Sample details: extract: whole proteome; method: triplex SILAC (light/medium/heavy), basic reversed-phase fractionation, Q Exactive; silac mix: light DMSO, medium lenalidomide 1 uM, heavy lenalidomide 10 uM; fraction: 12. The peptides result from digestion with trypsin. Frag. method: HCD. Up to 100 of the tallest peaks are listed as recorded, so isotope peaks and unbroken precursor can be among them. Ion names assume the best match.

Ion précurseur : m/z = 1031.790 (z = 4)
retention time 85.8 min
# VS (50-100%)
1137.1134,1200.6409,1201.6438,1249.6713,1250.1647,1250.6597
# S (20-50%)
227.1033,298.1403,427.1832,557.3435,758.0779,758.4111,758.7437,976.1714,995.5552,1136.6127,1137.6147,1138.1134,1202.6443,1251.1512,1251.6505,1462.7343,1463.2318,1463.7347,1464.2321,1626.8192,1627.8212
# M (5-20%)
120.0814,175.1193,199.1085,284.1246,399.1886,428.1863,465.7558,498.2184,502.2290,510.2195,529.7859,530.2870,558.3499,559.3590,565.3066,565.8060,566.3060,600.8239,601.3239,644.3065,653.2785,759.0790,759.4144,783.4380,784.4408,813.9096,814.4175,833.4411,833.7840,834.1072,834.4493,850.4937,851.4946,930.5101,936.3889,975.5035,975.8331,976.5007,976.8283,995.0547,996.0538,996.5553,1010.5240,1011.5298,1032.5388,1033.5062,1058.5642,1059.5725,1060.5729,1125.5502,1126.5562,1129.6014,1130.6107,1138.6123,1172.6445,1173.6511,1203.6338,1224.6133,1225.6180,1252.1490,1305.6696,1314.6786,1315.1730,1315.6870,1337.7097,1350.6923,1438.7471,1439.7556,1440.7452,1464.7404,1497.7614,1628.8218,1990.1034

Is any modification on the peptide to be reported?
Yes. Present: carbamidomethylation on C30.

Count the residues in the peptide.
Residues: 38.

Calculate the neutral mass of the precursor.
First m/z − 1.00728, then × 4: 4123.131 Da.

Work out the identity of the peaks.
y1 = 175.12, y8 = 850.49, y9 = 1010.52, y10 = 1125.55, y11 = 1224.61, y12 = 1337.71, y13 = 1438.75, y15²⁺ = 833.44, y18²⁺ = 995.05, y21²⁺ = 1136.61, y21³⁺ = 758.08, y23²⁺ = 1249.67, y27²⁺ = 1462.73, y27³⁺ = 975.50, b5 = 557.34, b7 = 783.44, b8 = 930.51, b8²⁺ = 465.76, b9 = 1058.56, b9²⁺ = 529.79, b10 = 1129.60, b10²⁺ = 565.31, b11 = 1200.64, b11²⁺ = 600.82, b14 = 1497.76, b15 = 1626.82, b15²⁺ = 813.91, a11 = 1172.64, int. PE-CO = 199.11, int. PE = 227.10, int. EPG = 284.12, int. APE = 298.14, int. PEAE = 427.18, int. PEFQ = 502.23, int. PEPGE = 510.22, int. PEFQAA = 644.31, int. PEAEPE = 653.28, imm F = 120.08, int. PEAE isotope = 428.19, b9²⁺ isotope = 530.29, b5 isotope = 558.35, b10²⁺ isotope = 565.81, b10²⁺ 2nd isotope = 566.31, b11²⁺ isotope = 601.32, y21³⁺ isotope = 758.41, y21³⁺ 2nd isotope = 758.74, y21³⁺ 3rd isotope = 759.08, b7 isotope = 784.44, b15²⁺ isotope = 814.42, y8 isotope = 851.49, y27³⁺ isotope = 975.83, y27³⁺ 2nd isotope = 976.17, y27³⁺ 3rd isotope = 976.50, y18²⁺ isotope = 995.56, y18²⁺ 2nd isotope = 996.05, y18²⁺ 3rd isotope = 996.56, y9 isotope = 1011.53, b9 isotope = 1059.57, b9 2nd isotope = 1060.57, y10 isotope = 1126.56, b10 isotope = 1130.61, y21²⁺ isotope = 1137.11, y21²⁺ 2nd isotope = 1137.61, y21²⁺ 3rd isotope = 1138.11, a11 isotope = 1173.65, b11 isotope = 1201.64, b11 2nd isotope = 1202.64, y11 isotope = 1225.62, y23²⁺ isotope = 1250.16, y23²⁺ 2nd isotope = 1250.66, y23²⁺ 3rd isotope = 1251.15, y13 isotope = 1439.76, y27²⁺ isotope = 1463.23, y27²⁺ 2nd isotope = 1463.73, y27²⁺ 3rd isotope = 1464.23, b15 isotope = 1627.82, b15 2nd isotope = 1628.82

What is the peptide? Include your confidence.
LRSSLPEFQAAPEAEPEPGEPLLQVTLVDC(+57.02)PGHASLIR
Reliability: high, 99%
Runners-up: none in contention

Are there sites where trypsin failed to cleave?
Yes; the enzyme missed 1, after R2.

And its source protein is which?
Selenocysteine-specific elongation factor (EEFSEC, P57772), residues 64 to 101.